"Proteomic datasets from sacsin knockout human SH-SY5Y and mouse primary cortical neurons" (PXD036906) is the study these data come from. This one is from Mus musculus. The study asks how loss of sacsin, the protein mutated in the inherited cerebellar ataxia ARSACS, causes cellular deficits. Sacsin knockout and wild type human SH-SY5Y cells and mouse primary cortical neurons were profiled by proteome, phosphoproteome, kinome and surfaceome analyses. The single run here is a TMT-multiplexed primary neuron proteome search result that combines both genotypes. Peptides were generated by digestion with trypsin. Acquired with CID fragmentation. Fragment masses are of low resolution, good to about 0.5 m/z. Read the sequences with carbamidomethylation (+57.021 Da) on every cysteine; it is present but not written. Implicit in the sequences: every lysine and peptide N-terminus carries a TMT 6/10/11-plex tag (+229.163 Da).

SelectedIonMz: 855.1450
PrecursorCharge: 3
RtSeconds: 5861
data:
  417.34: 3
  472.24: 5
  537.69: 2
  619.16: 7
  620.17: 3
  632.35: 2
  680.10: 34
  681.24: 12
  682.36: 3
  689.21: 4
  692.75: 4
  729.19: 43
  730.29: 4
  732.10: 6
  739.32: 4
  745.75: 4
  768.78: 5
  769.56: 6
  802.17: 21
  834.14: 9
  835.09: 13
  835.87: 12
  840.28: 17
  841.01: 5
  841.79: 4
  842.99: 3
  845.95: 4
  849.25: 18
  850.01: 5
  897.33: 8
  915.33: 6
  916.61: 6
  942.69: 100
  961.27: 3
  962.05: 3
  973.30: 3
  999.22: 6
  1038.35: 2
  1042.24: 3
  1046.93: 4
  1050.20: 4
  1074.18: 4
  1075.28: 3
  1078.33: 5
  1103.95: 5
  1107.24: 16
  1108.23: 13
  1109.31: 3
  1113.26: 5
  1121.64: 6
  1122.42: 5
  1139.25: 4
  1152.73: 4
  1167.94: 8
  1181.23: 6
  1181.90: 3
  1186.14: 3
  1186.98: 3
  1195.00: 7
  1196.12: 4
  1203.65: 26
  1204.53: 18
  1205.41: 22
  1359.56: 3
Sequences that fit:
  GANFITQILLRPGASDLTGSFR (99%)
Modified residues: only the fixed ones
Calculated mass: 2562.4121 Da
Precursor error: +0.4 ppm
Intensity explained: 49%
Bond coverage: 6 of 21
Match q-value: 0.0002
Taxon: Mus musculus
Peak assignments: b4 (619.16), b4 isotope (620.17), y6 (680.10), y6 isotope (681.24), b11++ (729.19), b5 (732.10), y15++ (802.17), precursor-H2O+++ (849.25), b16++ (942.69), b7 (961.27), y11 (1107.24), y11 isotope (1108.23), b21++ (1195.00)